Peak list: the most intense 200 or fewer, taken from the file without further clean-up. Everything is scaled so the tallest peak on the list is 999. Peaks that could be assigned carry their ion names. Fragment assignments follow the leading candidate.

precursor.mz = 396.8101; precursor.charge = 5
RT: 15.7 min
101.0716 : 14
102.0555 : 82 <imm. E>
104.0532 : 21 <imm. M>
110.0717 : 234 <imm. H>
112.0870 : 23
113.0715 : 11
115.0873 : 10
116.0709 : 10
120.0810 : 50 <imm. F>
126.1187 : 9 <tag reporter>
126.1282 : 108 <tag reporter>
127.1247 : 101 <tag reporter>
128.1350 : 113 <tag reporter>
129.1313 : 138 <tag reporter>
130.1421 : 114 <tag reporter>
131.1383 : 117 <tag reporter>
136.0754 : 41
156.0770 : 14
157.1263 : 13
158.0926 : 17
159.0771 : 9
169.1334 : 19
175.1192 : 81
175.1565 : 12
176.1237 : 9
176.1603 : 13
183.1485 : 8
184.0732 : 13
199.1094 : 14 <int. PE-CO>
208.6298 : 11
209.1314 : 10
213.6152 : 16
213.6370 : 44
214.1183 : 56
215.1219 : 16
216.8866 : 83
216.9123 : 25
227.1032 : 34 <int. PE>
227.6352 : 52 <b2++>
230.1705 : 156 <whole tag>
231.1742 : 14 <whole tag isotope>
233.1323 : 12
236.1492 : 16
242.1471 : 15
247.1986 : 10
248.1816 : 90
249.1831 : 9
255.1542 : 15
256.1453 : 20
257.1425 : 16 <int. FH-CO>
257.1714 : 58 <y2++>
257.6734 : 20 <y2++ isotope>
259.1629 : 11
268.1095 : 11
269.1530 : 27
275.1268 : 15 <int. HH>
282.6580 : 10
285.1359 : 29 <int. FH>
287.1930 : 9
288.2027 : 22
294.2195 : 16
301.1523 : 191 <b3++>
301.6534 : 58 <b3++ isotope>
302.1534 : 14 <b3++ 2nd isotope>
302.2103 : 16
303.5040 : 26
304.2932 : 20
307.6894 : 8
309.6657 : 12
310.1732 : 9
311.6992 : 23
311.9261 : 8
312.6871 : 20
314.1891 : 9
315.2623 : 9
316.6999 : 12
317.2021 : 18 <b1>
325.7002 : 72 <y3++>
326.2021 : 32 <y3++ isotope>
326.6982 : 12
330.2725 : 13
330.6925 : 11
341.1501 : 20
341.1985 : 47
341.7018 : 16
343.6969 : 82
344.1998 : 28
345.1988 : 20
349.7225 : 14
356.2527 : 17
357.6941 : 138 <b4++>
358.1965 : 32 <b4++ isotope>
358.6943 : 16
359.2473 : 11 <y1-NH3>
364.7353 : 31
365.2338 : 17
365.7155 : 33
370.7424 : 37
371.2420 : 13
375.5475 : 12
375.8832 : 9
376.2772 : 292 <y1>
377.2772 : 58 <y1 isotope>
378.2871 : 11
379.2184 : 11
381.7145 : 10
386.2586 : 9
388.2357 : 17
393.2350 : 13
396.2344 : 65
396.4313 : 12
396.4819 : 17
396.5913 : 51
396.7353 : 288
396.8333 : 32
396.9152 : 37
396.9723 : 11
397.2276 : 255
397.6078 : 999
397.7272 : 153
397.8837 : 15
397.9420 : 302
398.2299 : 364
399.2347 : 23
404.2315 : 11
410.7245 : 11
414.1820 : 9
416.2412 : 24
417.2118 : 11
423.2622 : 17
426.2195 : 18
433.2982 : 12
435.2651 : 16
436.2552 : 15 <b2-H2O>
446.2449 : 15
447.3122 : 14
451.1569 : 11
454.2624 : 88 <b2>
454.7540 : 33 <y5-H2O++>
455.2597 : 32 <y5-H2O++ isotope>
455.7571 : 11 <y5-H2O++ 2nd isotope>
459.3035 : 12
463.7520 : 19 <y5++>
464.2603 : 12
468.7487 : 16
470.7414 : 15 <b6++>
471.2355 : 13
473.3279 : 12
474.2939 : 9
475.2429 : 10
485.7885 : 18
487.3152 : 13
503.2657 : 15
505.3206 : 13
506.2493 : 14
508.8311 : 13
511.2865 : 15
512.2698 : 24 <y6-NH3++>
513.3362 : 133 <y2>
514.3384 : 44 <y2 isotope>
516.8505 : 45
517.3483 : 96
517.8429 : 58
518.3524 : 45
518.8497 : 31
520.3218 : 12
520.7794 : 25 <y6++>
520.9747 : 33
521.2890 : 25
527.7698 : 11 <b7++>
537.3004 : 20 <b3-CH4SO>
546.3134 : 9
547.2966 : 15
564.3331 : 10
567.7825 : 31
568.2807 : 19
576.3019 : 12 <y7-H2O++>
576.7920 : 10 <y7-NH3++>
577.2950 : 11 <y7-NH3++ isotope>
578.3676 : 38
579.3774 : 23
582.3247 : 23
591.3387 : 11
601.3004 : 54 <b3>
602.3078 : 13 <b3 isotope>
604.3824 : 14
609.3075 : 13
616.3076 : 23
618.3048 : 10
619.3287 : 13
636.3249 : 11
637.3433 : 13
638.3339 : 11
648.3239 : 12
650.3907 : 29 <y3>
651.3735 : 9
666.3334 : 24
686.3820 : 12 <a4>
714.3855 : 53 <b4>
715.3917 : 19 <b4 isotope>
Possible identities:
* [TMT6plex]-SHM[Oxidation]IPENEFHHK[TMT6plex]: 0.99
Modifications: a TMT 6/10/11-plex tag on the N-terminus, oxidation on M3 and a TMT 6/10/11-plex tag on K12 | Molecular formula: C82[13C]8H136N22[15N]2O24S | Mass error: +2.6 ppm | Explained intensity: 37% | Cleavages seen: 9 of 11 | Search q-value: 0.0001 | Protein match: THO complex subunit 2 (Thoc2, A0A0G2K8V3) | Protein's organism: Rattus norvegicus | Neutral mass: 1979.014 Da | Order not fixed by the main ion series: P5-E6, E8-F9

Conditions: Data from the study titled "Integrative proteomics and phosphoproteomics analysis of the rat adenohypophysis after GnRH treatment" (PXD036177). Species: Rattus norvegicus. Adenohypophysis lysed in 8 M urea, reduced, alkylated, trypsin digested, TMT labelled, high-pH reverse-phase fractionated, IMAC phosphopeptide enrichment; EASY-nLC 1200 nanoLC coupled to Q Exactive HF-X, DDA, MaxQuant. The sample: material: adenohypophysis; multiplexed conditions: negative control and GnRH (gonadorelin) treated. For digestion, trypsin was used. Fragmentation | HCD.